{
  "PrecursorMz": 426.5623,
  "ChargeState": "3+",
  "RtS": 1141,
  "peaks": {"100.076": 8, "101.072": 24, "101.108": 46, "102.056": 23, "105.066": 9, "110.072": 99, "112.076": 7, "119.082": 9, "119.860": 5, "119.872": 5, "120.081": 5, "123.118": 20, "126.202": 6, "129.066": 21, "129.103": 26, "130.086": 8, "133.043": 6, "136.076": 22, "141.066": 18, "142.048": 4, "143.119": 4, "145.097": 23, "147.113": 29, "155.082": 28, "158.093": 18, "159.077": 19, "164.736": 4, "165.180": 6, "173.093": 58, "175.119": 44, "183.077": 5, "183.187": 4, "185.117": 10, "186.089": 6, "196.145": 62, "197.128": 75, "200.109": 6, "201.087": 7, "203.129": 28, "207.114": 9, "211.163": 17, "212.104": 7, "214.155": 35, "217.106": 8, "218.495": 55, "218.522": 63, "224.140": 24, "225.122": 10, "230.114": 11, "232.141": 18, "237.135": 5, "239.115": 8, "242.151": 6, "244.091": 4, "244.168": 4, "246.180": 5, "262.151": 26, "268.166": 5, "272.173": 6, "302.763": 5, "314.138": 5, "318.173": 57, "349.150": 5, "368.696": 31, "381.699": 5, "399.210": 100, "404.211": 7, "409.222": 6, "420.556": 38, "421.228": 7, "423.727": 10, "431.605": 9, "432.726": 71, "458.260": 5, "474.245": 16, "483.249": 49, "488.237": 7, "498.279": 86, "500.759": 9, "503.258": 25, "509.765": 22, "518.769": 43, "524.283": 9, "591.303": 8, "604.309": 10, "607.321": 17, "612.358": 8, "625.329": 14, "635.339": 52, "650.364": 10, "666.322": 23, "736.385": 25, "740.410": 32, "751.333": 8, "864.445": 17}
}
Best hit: QLATGATHVHSR [0.99]
Mods: none; Elemental formula: C53H88N20O17; Theoretical neutral mass: 1276.6636 Da; Backbone bonds with an ion: 10 of 11; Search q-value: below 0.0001; Taxon: Drosophila melanogaster; Order not shown by the fragments: Q1-L2
What each peak is:
101.072  a_1+
110.072  imm H
129.066  internal GA
141.066  internal TG-H2O
145.097  internal AT-CO
155.082  internal AT-H2O
158.093  y_1-NH3+
159.077  internal TG
173.093  internal AT
175.119  y_1+
200.109  y_3++
212.104  internal ATG-H2O
214.155  a_2+
224.140  b_2-H2O+
225.122  b_2-NH3+
230.114  internal ATG
237.135  internal HV
239.115  internal TH
242.151  b_2+
262.151  y_2+
318.173  y_5++
368.696  y_6++
381.699  b_8-H2O++
399.210  y_3+
404.211  y_7++
409.222  internal ATHV
420.556  parent-H2O+++
432.726  y_8++
474.245  y_9-H2O++
483.249  y_9++
498.279  y_4+
509.765  y_10-H2O++
518.769  y_10++
524.283  b_6-H2O+
625.329  b_7-H2O+
635.339  y_5+
736.385  y_6+
864.445  y_8+

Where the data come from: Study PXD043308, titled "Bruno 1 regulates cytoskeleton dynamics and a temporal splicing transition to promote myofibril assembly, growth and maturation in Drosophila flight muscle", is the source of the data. Organism of origin: Drosophila melanogaster. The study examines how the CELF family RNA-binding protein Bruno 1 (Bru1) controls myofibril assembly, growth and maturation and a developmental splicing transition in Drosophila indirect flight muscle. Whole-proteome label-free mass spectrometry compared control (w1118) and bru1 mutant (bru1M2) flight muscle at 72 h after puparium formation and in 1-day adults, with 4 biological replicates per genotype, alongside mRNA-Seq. The sample: material: flight muscle. Cleavage enzyme: trypsin. The measurements used Q Exactive HF as the mass spectrometer and HCD for fragmentation.